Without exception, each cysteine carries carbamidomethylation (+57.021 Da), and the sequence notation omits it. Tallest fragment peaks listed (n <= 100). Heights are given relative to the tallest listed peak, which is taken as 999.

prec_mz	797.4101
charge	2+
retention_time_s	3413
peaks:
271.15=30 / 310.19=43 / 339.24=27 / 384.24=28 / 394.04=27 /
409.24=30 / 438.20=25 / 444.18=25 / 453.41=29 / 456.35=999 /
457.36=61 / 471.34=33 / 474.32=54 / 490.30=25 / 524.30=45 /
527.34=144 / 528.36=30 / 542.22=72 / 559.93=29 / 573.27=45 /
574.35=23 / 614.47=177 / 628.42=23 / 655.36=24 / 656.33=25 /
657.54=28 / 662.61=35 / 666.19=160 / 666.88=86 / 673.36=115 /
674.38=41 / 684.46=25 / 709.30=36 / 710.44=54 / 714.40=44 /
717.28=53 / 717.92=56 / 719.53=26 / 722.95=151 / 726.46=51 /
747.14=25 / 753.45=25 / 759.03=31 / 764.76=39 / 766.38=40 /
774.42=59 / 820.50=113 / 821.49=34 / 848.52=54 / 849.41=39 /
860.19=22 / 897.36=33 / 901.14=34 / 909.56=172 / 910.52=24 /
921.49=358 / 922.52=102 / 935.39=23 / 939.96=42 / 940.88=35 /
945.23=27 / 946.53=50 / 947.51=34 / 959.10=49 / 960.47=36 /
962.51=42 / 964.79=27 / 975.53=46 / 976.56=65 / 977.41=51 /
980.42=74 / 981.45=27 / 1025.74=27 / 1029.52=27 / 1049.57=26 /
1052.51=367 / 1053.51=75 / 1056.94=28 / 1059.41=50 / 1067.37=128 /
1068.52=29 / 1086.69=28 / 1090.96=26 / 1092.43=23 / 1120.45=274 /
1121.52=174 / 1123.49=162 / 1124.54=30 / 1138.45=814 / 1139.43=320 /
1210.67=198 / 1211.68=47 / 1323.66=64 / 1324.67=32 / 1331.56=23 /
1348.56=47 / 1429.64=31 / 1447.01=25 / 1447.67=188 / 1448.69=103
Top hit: AAQISAMFCSAPLVK, firm
PTMs: only the fixed ones
Elemental formula: C70H116N18O20S2
Intensity explained: 70%
Source protein: Phosphotransferase (TCDM_04644, V5BQ43)
Protein positions: 393-407
Organism: Trypanosoma cruzi
Precursor neutral mass: 1592.806 Da
Matched peaks:
271.15,b3
384.24,b4
456.35,y4
457.36,y4 13C
471.34,b5
524.30,b6-H2O
527.34,y5
528.36,y5 13C
542.22,b6
614.47,y6
655.36,b7-H2O
656.33,b7-NH3
673.36,b7
674.38,b7 13C
774.42,y7
820.50,b8
821.49,b8 13C
921.49,y8
922.52,y8 13C
962.51,b9-H2O
980.42,b9
981.45,b9 13C
1052.51,y9
1053.51,y9 13C
1067.37,b10
1068.52,b10 13C
1120.45,b11-H2O
1121.52,b11-H2O 13C
1123.49,y10
1124.54,y10 13C
1138.45,b11
1139.43,b11 13C
1210.67,y11
1211.68,y11 13C
1323.66,y12
1324.67,y12 13C
1331.56,b13-NH3
1348.56,b13
1429.64,b14-H2O
1447.67,b14
1448.69,b14 13C

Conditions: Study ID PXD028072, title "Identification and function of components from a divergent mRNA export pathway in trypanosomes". The sample originates from Trypanosoma cruzi Dm28c. Experimental condition: strain: Dm28c; genotype: wild type. Peptides were produced with trypsin as the protease. Source instrument: LTQ Orbitrap XL ETD. MS2 resolution: low (0.5 m/z tolerance).